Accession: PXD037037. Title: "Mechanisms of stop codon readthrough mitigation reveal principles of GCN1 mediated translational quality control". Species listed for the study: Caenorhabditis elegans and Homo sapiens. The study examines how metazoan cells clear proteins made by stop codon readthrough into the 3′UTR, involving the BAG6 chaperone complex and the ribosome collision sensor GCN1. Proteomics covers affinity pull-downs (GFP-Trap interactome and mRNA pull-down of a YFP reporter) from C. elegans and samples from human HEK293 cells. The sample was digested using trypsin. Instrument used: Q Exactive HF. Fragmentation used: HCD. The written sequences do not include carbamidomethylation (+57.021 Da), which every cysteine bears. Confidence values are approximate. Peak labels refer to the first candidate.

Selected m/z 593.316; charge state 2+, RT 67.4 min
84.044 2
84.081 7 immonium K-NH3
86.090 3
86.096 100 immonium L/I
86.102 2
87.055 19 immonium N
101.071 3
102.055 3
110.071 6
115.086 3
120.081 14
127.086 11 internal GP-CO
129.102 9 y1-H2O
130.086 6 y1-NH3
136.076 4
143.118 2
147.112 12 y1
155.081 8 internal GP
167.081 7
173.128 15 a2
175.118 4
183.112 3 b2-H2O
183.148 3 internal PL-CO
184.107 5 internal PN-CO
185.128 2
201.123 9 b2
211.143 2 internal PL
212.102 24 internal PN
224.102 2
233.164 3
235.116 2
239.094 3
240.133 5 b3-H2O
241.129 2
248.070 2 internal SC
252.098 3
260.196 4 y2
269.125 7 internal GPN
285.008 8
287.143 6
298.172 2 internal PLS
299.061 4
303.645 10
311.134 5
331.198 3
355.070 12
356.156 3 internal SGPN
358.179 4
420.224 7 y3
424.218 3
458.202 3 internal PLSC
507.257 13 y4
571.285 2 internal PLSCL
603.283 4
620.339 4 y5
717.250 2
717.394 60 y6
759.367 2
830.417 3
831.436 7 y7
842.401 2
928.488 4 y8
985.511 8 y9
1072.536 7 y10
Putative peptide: ISGPNPLSCLK [0.99]
Modifications: only the fixed ones | Theoretical neutral mass: 1184.6223 Da | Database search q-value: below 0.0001 | From protein: rRNA-processing protein UTP23 homolog (UTP23, Q9BRU9) | Protein positions: 199-209 | Measured neutral mass: 1184.617 Da